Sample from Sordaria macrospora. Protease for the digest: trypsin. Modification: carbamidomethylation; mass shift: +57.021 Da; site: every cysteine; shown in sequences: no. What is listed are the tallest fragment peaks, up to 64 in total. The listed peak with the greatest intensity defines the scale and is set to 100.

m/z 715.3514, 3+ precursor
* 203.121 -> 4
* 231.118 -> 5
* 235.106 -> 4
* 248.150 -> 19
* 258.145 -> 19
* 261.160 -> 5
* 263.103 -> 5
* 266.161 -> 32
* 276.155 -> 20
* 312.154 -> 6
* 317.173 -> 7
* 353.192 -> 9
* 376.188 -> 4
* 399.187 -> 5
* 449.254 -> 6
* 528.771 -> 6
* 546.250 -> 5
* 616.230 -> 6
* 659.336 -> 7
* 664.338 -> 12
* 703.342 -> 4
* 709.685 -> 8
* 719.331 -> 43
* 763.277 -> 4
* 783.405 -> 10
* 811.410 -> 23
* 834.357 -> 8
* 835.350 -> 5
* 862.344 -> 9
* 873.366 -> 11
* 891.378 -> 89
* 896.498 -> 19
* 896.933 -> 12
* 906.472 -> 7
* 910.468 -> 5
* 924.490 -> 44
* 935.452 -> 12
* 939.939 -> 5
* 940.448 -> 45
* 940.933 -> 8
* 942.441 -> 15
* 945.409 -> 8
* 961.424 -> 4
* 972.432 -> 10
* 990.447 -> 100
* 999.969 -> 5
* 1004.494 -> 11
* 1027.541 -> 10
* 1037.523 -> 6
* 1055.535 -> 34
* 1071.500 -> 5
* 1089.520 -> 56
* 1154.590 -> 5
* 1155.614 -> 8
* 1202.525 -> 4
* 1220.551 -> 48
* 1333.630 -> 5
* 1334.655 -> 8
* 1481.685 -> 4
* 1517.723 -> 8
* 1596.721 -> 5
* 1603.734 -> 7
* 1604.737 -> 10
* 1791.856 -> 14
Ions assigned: 276.155 (y2+ +EK); 719.331 (y6+); 834.357 (y7+ +D); 891.378 (y8+ +G); 990.447 (y9+ +V); 1089.520 (y10+ +V); 1220.551 (y11+ +M); 1333.630 (y12+ +L); 1791.856 (y16+); 939.939 (y17++ +S); 266.161 (b2+ +HK); 353.192 (b3+ +S); 664.338 (b6+ +PVD); 811.410 (b7+ +F); 924.490 (b8+ +L); 1055.535 (b9+ +M); 1154.590 (b10+ +V); 258.145 (y2-H2O+); 873.366 (y8-H2O+); 972.432 (y9-H2O+); 1071.500 (y10-H2O+); 248.150 (b2-H2O+); 906.472 (b8-H2O+); 1037.523 (b9-H2O+); 896.498 (a8+); 1027.541 (a9+); 709.685 (parent-NH3+++); 235.106 (int DF-CO); 261.160 (int FL); 263.103 (int DF); 312.154 (int PVD); 376.188 (int DFL); 399.187 (int SPVD); 703.342 (int PVDFLM)
Peptide call: HKSPVDFLMVVGDGRDDEK 99%
Modifications: none
Formula: C92H146N26O31S
Share of listed intensity explained: 73%
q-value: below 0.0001
Species: Sordaria macrospora